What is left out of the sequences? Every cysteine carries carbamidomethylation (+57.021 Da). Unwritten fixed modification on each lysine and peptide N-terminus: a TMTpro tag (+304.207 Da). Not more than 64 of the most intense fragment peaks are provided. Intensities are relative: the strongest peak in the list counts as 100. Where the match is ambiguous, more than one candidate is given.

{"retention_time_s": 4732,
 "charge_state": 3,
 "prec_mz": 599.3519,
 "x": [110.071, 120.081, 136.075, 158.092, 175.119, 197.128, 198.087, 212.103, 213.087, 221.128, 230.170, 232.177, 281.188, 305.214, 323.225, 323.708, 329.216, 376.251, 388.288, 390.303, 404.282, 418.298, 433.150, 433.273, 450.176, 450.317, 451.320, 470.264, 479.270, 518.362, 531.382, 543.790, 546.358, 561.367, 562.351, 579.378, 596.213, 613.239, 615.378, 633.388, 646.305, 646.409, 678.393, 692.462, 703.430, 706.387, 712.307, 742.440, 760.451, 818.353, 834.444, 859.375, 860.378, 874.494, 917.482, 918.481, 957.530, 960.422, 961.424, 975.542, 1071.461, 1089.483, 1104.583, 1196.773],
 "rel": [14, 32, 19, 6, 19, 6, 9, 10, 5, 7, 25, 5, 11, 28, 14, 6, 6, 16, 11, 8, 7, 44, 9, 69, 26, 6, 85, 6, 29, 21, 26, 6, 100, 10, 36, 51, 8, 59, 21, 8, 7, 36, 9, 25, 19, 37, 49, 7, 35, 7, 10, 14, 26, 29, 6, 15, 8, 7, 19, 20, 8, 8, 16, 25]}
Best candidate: LLDGGNTEIQK (very high)
Elemental formula: C66[13C]14H136N16[15N]4O25
Error: +0.1 ppm
Share of listed intensity explained: 36%
Backbone bonds with an ion: 10 of 10
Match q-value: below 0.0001
Observed mass: 1795.034 Da
Residues the ladder does not order: none
Interpreted peaks: 451.320 [y1] | 579.378 [y2] | 692.462 [y3] | 418.298 [b1] | 531.382 [b2] | 646.409 [b3] | 703.430 [b4] | 760.451 [b5] | 874.494 [b6] | 975.542 [b7] | 1104.583 [b8] | 561.367 [y2-H2O] | 562.351 [y2-NH3] | 742.440 [b5-H2O] | 957.530 [b7-H2O] | 390.303 [a1] | 305.214 [whole tag]

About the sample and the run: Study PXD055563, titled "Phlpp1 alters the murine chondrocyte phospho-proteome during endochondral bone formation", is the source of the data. The material is from Mus musculus. Sample details: material: chondrocytes; extract: total protein (unenriched); fraction: 06. Digestion: trypsin. Spectra from Orbitrap Fusion Lumos.